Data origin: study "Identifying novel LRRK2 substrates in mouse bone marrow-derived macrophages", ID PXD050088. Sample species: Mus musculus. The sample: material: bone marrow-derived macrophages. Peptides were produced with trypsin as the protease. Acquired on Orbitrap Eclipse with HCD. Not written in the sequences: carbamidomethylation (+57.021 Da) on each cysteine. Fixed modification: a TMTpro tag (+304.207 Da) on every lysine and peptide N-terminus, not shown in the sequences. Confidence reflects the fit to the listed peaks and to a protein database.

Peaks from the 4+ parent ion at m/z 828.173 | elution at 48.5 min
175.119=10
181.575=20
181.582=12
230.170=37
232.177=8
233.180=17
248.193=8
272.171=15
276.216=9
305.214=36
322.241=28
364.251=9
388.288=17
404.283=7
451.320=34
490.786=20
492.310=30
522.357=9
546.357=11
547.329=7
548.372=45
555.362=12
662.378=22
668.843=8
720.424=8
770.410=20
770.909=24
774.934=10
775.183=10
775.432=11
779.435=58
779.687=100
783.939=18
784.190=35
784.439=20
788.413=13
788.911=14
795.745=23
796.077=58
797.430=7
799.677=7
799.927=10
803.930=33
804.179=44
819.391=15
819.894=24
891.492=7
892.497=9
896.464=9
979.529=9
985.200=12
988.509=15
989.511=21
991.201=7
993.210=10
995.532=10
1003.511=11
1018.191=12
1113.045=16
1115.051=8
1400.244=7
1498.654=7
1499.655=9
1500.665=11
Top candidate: REGKEDEAS[+79.9663]T[+79.9663]DVDEKPK
How sure: 0.90
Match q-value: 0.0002
From protein: Monocarboxylate transporter 1 (Slc16a1, P53986)
Residues: 453-469
Taxon: Mus musculus
Precursor neutral mass: 3308.663 Da
Stretches of unproven order: R1-D6, E7-D13, E14-K15
Explained peaks:
* 451.320 = y1 +K
* 548.372 = y2 +P
* 555.362 = y4++ +EK
* 662.378 = b6++
* 546.357 = y4-H2O++
* 305.214 = whole tag